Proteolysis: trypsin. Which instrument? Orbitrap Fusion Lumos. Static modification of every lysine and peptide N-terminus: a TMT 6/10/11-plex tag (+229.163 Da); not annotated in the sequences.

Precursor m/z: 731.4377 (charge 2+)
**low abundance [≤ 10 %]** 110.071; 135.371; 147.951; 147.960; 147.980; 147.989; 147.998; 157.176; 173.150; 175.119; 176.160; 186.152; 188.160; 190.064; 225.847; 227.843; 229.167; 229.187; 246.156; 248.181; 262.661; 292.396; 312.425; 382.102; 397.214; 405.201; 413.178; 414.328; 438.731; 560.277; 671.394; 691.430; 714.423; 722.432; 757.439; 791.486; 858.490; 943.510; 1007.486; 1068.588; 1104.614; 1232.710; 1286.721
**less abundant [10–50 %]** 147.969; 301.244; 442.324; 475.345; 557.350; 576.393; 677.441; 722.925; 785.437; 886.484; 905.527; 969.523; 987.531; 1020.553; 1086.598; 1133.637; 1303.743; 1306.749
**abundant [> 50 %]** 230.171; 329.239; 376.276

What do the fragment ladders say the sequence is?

Precursor m/z 731.4377, charge 2+, neutral mass 1460.861 Da.

y series, C-terminal residue first, counted from water plus a proton (19.018):
y1 376.276: +357.258 = K(+229.16)
y2 475.345: +99.069 = V
y3 576.393: +101.048 = T
y4 677.441: +101.048 = T
y5 791.486: +114.045 = N
y6 905.527: +114.041 = N
y7 1020.553: +115.026 = D
y8 1133.637: +113.084 = L/I
Interval from the last y ion to the full peptide (MH+): 328.23 = V with the terminal +229.16

The b ions, taken from the N-terminus, build up from a proton (1.007):
b1 329.239: +328.232 = V with the terminal +229.16
b2 442.324: +113.085 = L/I
b3 557.350: +115.026 = D
b4 671.394: +114.044 = N
b5 785.437: +114.043 = N
b6 886.484: +101.047 = T
b7 987.531: +101.047 = T
b8 1086.598: +99.067 = V
Final b -> MH+ less water: 357.26 = K(+229.16)

The spectrum is assigned to VIDNNTTVK, calculated mass 1460.860 Da. The mass differences alone cannot distinguish L from I.

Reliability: 99%
Ion assignments: 376.28 [y_1]; 475.35 [y_2]; 576.39 [y_3]; 677.44 [y_4]; 791.49 [y_5]; 905.53 [y_6]; 1020.55 [y_7]; 1133.64 [y_8]; 329.24 [b_1]; 442.32 [b_2]; 557.35 [b_3]; 671.39 [b_4]; 785.44 [b_5]; 886.48 [b_6]; 987.53 [b_7]; 1086.60 [b_8]; 969.52 [b_7-H2O]; 1068.59 [b_8-H2O]; 301.24 [a_1]; 414.33 [a_2]; 757.44 [a_5]; 858.49 [a_6]; 722.43 [precursor-H2O++]; 722.93 [precursor-NH3++]; 230.17 [cleaved tag]